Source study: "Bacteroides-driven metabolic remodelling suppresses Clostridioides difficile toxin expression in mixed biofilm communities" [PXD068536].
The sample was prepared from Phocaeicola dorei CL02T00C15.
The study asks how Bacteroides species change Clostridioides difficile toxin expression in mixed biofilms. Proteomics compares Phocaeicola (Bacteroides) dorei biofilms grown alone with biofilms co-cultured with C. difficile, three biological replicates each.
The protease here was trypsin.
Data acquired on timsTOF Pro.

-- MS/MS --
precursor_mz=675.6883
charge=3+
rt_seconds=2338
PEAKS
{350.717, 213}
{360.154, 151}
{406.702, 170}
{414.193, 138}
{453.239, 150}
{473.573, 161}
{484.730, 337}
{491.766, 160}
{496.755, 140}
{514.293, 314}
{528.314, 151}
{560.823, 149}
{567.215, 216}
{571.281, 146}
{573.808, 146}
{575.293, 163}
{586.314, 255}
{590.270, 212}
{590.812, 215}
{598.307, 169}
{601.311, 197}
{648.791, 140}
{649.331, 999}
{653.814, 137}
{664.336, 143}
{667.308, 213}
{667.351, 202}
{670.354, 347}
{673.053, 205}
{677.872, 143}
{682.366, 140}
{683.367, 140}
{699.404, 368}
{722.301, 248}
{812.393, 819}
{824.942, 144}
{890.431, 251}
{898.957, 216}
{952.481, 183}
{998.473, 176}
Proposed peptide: TKEQVILNTWYGGEMKK (0.90)
Modified residues: none; Theoretical neutral mass: 2024.0401 Da; Cleavages seen: 5 of 16; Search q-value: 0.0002; Protein match: Phosphoenolpyruvate carboxykinase (ATP) (pckA, A0A5C6KYV7); Taxon: Phocaeicola dorei
Fragment assignments: 649.331 = y6+, 812.393 = y7+, 699.404 = b6+, 514.293 = b9++, 586.314 = b5+, 998.473 = y8+, 406.702 = y7++, 682.366 = b6-NH3+